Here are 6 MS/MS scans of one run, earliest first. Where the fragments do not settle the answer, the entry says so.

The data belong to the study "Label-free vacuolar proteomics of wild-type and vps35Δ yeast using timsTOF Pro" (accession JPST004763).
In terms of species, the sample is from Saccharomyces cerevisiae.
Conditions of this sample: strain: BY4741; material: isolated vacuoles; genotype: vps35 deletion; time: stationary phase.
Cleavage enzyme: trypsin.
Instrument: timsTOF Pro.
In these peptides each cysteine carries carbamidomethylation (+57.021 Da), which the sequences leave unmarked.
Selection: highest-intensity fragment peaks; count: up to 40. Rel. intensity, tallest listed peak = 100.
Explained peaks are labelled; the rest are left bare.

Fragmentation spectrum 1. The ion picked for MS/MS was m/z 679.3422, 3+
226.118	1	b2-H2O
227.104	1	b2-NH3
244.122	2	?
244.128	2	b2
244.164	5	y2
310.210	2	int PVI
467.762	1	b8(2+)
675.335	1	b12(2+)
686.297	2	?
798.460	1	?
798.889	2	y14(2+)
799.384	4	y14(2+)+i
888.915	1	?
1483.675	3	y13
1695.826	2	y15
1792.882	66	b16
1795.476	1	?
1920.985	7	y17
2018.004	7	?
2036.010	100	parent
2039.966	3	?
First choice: DKPVIIMHGQDDTINDPK [high, 90%]
Mods: none
From protein: Monoglyceride lipase (YJU3, P28321)
Order not fixed by the main ion series: I6-H8, G9-D12, T13-D16, P17-K18

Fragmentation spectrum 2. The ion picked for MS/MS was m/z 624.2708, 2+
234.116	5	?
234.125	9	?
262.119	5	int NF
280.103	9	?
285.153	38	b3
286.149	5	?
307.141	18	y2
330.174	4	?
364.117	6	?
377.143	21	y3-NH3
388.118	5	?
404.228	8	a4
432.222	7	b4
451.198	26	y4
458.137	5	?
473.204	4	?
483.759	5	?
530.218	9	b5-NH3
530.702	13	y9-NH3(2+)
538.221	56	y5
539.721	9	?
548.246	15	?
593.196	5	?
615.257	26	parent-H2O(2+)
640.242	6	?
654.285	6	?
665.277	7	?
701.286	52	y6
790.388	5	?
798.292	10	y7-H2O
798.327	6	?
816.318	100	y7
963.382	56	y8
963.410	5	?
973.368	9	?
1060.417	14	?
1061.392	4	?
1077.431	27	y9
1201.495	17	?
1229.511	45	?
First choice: GINFDYSGSCK [very high, 99%]
Mods: only the fixed ones
From protein: Uncharacterized vacuolar membrane protein YNR061C (YNR061C, P53747)
Order not fixed by the main ion series: G1-I2, G8-S9, C10-K11

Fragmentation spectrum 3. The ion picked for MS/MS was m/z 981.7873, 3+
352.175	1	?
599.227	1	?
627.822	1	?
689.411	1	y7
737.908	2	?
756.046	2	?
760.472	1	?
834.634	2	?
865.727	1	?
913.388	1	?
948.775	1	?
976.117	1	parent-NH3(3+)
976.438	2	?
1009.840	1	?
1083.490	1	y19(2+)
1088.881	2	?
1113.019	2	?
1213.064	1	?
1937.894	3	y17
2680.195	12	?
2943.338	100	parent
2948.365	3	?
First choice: VYSQDQGVEYEEDEEDKPNLSAASIK [low, 60%]

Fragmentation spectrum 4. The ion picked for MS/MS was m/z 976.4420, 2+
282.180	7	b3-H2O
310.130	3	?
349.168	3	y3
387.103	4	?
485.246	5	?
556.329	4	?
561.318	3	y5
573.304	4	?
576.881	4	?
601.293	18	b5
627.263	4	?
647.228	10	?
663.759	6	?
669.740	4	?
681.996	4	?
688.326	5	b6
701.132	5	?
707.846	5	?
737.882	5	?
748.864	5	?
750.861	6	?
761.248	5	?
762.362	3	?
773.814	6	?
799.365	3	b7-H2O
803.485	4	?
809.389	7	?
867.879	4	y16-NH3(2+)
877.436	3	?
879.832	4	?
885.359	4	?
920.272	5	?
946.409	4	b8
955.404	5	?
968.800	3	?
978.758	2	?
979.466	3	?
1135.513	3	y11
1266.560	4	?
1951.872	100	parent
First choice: VTVDWSEEGDGSELVDSK [high, 90%]
Mods: none
From protein: Mannan polymerase II complex ANP1 subunit (ANP1, P32629)
Order not fixed by the main ion series: V1-W5, G9-E13, L14-V15, D16-K18

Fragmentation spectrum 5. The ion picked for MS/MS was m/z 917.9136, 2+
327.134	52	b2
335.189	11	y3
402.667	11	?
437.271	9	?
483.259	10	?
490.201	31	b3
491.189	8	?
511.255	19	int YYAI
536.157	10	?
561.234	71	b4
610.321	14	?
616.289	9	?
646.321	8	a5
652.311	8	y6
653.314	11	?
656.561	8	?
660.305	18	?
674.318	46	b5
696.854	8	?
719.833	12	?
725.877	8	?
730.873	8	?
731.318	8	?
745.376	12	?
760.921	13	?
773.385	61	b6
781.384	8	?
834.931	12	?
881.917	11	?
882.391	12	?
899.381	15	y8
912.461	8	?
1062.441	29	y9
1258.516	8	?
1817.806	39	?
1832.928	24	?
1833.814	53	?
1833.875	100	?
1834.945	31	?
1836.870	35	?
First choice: YYYAIVYCSDTTTSK [very high, 99%]
Mods: only the fixed ones
From protein: Pre-rRNA-processing protein ESF1 (ESF1, Q06344)
Order not fixed by the main ion series: C8-S9, D10-T12, T13-K15

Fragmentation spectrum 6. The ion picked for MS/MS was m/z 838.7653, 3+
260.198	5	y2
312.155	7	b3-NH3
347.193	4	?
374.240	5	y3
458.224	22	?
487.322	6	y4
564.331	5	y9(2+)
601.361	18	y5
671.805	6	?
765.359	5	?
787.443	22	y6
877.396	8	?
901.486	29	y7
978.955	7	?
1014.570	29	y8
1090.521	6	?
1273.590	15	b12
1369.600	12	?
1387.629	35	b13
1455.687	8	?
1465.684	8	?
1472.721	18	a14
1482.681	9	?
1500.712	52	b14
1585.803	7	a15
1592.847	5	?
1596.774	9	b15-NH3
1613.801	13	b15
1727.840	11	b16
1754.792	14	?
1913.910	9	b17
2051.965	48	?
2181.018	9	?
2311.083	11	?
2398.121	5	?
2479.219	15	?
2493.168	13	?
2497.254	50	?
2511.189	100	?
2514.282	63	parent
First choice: INTTKPASTDEDNLLNWNLNLK [high, 90%]
Mods: none
From protein: Vacuolar membrane protein PEP3 (PEP3, P27801)
Order not fixed by the main ion series: I1-D12, L21-K22